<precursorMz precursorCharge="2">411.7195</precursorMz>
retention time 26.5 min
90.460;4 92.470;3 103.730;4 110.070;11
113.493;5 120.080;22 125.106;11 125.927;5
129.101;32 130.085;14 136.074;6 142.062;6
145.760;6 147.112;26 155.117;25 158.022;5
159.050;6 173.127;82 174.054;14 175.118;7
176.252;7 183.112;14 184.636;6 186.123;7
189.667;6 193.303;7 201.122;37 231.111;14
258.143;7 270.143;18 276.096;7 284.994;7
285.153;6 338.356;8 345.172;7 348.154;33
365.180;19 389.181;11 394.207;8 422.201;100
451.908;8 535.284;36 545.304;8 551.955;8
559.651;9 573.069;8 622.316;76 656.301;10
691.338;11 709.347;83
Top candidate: LSSLGW[Dioxidation]K
Assignment confidence: 90%
Formula: C37H59N9O12; Precursor error: -4.7 ppm; Matched intensity: 69%; Protein: GDP-L-fucose synthase (fcl, A5FN44); Protein's organism: Flavobacterium johnsoniae; Stretches of unproven order: none
Peaks accounted for:
129.101,y(1)-H2O
130.085,y(1)-NH3
147.112,y(1)
173.127,a(2)
183.112,b(2)-H2O
201.122,b(2)
258.143,internal-SLG
270.143,b(3)-H2O
276.096,internal-GW[Dioxidation]
348.154,y(2)-NH3
365.180,y(2)
389.181,internal-LGW[Dioxidation]
422.201,y(3)
535.284,y(4)
622.316,y(5)
691.338,y(6)-H2O
709.347,y(6)

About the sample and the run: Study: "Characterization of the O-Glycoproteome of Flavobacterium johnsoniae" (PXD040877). Origin (species): Flavobacterium johnsoniae UW101. Sample details: strain: UW101; material: soluble fraction; extract: SDS-PAGE gel bands, trypsin digest. The proteins underwent trypsin digestion. Data acquired on Orbitrap Fusion Lumos.